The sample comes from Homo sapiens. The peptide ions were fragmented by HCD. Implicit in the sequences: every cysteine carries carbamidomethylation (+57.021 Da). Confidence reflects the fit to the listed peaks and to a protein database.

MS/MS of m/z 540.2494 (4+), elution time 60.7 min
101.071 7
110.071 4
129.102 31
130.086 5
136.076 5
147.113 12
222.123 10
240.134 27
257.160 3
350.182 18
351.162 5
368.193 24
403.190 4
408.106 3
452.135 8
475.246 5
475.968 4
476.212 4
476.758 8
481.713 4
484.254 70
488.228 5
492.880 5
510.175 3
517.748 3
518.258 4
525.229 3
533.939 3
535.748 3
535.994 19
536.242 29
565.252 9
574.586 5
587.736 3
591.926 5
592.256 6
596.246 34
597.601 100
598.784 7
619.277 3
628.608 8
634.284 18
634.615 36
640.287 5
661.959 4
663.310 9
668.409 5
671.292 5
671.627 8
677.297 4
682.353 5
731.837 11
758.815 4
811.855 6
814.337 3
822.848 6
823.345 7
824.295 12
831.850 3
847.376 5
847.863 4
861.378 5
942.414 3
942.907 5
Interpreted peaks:
- y1, 147.113
- y5, 682.353
- y7++, 484.254
- y9++, 598.784
- y10++, 663.310
- y11++, 731.837
- y11+++, 488.228
- y12++, 811.855
- y13++, 847.376
- y13+++, 565.252
- y14+++, 597.601
- y15+++, 640.287
- b2, 240.134
- b3, 368.193
- b8++, 481.713
- b10++, 596.246
- b12+++, 492.880
- b13+++, 525.229
- b15++, 942.414
- b15+++, 628.608
- b16+++, 671.292
- y1-H2O, 129.102
- y1-NH3, 130.086
- y2-H2O, 257.160
- y7-H2O++, 475.246
- b2-H2O, 222.123
- b3-H2O, 350.182
- b3-NH3, 351.162
- b10-NH3++, 587.736
- precursor-H2O++++, 535.748
- precursor-NH3++++, 535.994
- Imm-Q, 101.071
- Imm-H, 110.071
- Imm-Y, 136.076
- precursor-NH3++++ 13C, 536.242
- b16+++ 13C, 671.627
Suggested sequence: (pyro)-QKQPACHENDERPFYQK
Est. probability: 99%
Other contenders: none
Molecular formula: C93H136N28O30S | Theoretical neutral mass: 2156.9698 Da | Error: -0.6 ppm | Bond coverage: 12 of 16 | Taxon: Homo sapiens | Stretches of unproven order: Q1-K2, N9-D10, E11-R12, F14-Y15